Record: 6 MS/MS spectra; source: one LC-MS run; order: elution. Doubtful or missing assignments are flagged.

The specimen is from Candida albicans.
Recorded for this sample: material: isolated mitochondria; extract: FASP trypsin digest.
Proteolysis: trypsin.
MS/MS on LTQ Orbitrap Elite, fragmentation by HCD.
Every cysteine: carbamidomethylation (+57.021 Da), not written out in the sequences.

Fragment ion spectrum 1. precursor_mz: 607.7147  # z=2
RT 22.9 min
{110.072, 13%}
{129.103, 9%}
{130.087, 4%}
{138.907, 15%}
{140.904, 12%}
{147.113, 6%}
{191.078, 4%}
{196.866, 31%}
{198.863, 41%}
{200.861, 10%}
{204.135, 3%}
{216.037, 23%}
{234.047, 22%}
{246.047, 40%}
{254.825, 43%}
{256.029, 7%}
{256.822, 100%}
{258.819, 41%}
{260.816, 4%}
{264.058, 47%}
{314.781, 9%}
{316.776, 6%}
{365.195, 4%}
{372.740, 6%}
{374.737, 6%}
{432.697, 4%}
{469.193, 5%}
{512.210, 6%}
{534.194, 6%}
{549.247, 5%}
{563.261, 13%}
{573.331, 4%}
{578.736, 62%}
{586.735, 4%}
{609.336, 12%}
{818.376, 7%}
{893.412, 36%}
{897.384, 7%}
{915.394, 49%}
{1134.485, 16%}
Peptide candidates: none found

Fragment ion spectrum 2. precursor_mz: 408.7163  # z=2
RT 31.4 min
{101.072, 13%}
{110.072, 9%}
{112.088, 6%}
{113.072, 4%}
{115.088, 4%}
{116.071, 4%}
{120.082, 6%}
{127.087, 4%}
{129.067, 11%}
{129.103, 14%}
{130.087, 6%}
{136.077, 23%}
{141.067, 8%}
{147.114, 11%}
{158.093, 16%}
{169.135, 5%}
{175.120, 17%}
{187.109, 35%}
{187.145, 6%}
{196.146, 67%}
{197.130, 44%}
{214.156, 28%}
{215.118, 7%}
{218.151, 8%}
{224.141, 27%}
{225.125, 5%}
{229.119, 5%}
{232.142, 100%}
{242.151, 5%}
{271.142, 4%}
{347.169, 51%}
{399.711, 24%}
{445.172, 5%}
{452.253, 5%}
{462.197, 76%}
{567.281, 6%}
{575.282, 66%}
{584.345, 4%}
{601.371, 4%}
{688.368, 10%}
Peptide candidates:
1. QLIDDGR 50%
2. QILDDGR 50%
Peak annotations under the best match:
{101.072, 13%} a1
{110.072, 9%} unassigned
{112.088, 6%} imm(R-17)
{113.072, 4%} unassigned
{115.088, 4%} unassigned
{116.071, 4%} unassigned
{120.082, 6%} unassigned
{127.087, 4%} unassigned
{129.067, 11%} unassigned
{129.103, 14%} unassigned
{130.087, 6%} unassigned
{136.077, 23%} unassigned
{141.067, 8%} unassigned
{147.114, 11%} unassigned
{158.093, 16%} y1-17
{169.135, 5%} unassigned
{175.120, 17%} y1
{187.109, 35%} unassigned
{187.145, 6%} unassigned
{196.146, 67%} unassigned
{197.130, 44%} unassigned
{214.156, 28%} a2
{215.118, 7%} y2-17
{218.151, 8%} unassigned
{224.141, 27%} b2-18
{225.125, 5%} b2-17
{229.119, 5%} internal-ID
{232.142, 100%} y2
{242.151, 5%} b2
{271.142, 4%} unassigned
{347.169, 51%} y3
{399.711, 24%} p-18^2
{445.172, 5%} y4-17
{452.253, 5%} b4-18
{462.197, 76%} y4
{567.281, 6%} b5-18
{575.282, 66%} y5
{584.345, 4%} unassigned
{601.371, 4%} unassigned
{688.368, 10%} y6

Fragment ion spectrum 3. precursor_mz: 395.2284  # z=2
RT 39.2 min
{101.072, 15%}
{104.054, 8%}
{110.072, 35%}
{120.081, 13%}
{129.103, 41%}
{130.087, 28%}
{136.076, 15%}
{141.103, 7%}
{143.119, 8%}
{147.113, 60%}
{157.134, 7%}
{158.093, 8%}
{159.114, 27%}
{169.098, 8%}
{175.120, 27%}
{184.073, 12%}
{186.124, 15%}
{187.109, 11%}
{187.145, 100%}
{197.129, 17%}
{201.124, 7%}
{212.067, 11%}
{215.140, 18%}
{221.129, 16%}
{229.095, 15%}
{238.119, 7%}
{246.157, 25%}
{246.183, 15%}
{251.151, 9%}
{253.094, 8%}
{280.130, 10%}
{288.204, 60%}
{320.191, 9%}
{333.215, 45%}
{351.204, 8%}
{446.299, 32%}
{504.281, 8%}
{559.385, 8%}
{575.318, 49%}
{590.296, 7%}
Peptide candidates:
1. TLATDLR 75%
Peak annotations:
{101.072, 15%} unassigned
{104.054, 8%} unassigned
{110.072, 35%} unassigned
{120.081, 13%} unassigned
{129.103, 41%} unassigned
{130.087, 28%} unassigned
{136.076, 15%} unassigned
{141.103, 7%} unassigned
{143.119, 8%} unassigned
{147.113, 60%} unassigned
{157.134, 7%} unassigned
{158.093, 8%} y1-17
{159.114, 27%} unassigned
{169.098, 8%} unassigned
{175.120, 27%} y1
{184.073, 12%} unassigned
{186.124, 15%} unassigned
{187.109, 11%} unassigned
{187.145, 100%} a2
{197.129, 17%} b2-18
{201.124, 7%} unassigned
{212.067, 11%} unassigned
{215.140, 18%} b2
{221.129, 16%} unassigned
{229.095, 15%} unassigned
{238.119, 7%} unassigned
{246.157, 25%} unassigned
{246.183, 15%} unassigned
{251.151, 9%} unassigned
{253.094, 8%} unassigned
{280.130, 10%} unassigned
{288.204, 60%} y2
{320.191, 9%} unassigned
{333.215, 45%} unassigned
{351.204, 8%} unassigned
{446.299, 32%} unassigned
{504.281, 8%} y4
{559.385, 8%} unassigned
{575.318, 49%} y5
{590.296, 7%} unassigned

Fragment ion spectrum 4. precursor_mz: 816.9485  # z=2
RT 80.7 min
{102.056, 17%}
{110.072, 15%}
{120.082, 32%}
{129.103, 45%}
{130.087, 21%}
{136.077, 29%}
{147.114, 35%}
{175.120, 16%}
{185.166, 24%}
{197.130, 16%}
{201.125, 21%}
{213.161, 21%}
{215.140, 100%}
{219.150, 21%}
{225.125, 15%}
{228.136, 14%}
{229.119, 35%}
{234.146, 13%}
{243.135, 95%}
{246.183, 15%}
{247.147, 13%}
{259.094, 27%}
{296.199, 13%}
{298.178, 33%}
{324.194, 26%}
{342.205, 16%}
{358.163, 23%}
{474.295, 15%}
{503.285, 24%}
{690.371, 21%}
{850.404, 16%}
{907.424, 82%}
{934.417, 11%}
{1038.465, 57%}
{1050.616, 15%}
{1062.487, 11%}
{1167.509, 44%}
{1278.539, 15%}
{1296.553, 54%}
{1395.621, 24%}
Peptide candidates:
1. FVIGDKEIEVPATSK 45%
Peak annotations:
{102.056, 17%} imm(E)
{110.072, 15%} unassigned
{120.082, 32%} imm(F)
{129.103, 45%} y1-18
{130.087, 21%} y1-17
{136.077, 29%} unassigned
{147.114, 35%} y1
{175.120, 16%} unassigned
{185.166, 24%} unassigned
{197.130, 16%} unassigned
{201.125, 21%} unassigned
{213.161, 21%} unassigned
{215.140, 100%} unassigned
{219.150, 21%} a2
{225.125, 15%} unassigned
{228.136, 14%} unassigned
{229.119, 35%} unassigned
{234.146, 13%} y2
{243.135, 95%} unassigned
{246.183, 15%} unassigned
{247.147, 13%} b2
{259.094, 27%} unassigned
{296.199, 13%} unassigned
{298.178, 33%} unassigned
{324.194, 26%} unassigned
{342.205, 16%} unassigned
{358.163, 23%} unassigned
{474.295, 15%} unassigned
{503.285, 24%} y5
{690.371, 21%} unassigned
{850.404, 16%} unassigned
{907.424, 82%} unassigned
{934.417, 11%} unassigned
{1038.465, 57%} unassigned
{1050.616, 15%} unassigned
{1062.487, 11%} unassigned
{1167.509, 44%} unassigned
{1278.539, 15%} unassigned
{1296.553, 54%} unassigned
{1395.621, 24%} unassigned

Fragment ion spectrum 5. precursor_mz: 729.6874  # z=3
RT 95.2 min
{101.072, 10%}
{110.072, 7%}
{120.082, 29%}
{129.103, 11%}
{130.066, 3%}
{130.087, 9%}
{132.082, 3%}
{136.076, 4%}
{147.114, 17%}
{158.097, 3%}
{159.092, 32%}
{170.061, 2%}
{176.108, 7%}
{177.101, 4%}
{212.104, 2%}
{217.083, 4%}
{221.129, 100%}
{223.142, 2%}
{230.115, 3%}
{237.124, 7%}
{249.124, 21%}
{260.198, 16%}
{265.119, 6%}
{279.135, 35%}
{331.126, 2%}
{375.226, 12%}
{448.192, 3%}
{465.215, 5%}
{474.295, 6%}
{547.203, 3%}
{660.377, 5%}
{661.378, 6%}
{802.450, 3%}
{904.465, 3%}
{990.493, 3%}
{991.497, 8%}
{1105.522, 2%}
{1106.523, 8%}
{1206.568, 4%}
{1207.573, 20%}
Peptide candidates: no confident match

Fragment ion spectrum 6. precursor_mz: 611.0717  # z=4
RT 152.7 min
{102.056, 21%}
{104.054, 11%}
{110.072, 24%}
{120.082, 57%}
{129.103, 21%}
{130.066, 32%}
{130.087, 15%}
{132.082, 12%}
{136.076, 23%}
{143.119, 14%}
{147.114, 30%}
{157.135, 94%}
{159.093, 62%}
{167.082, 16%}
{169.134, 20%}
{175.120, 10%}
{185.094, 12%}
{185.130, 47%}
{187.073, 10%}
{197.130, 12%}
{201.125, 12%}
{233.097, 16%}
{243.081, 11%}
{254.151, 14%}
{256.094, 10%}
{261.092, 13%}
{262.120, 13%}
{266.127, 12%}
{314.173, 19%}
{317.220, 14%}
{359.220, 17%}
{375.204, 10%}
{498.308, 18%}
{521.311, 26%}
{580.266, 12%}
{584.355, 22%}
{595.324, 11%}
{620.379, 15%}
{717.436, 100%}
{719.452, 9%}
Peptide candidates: not identified